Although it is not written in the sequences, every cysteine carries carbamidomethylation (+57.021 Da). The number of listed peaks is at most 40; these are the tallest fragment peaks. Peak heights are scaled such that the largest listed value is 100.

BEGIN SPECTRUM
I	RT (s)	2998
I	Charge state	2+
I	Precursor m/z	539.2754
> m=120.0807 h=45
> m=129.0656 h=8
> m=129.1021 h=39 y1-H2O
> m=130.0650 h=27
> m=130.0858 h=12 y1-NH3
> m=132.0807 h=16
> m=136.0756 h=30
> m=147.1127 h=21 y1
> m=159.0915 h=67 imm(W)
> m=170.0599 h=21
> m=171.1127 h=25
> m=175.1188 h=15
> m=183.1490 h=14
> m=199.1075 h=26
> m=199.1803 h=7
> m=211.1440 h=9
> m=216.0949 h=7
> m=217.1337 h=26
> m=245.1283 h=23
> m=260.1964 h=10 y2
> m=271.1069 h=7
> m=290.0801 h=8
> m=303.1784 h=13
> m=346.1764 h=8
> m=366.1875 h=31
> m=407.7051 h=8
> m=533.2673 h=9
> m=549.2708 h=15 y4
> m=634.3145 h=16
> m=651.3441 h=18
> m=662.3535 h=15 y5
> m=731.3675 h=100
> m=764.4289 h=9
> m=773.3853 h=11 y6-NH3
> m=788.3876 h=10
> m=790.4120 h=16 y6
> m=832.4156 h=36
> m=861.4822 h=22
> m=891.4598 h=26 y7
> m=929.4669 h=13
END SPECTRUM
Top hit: WTQLCELK
Conf.: 99%
Error: +3.5 ppm
Protein: Uncharacterized protein (Ferpe_1213, H9UCQ8)
Residues: 160-167
Taxon: Fervidobacterium pennivorans
Precursor neutral mass: 1076.536 Da
Order not shown by the fragments: C5-E6

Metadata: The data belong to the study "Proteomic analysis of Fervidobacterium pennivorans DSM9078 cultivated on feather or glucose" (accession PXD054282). The biological material was derived from Fervidobacterium pennivorans DSM 9078. Conditions of this sample: strain: DSM 9078; genome: CP003260. Enzymatic digestion was performed using trypsin. The mass spectrometer was Orbitrap Exploris 480.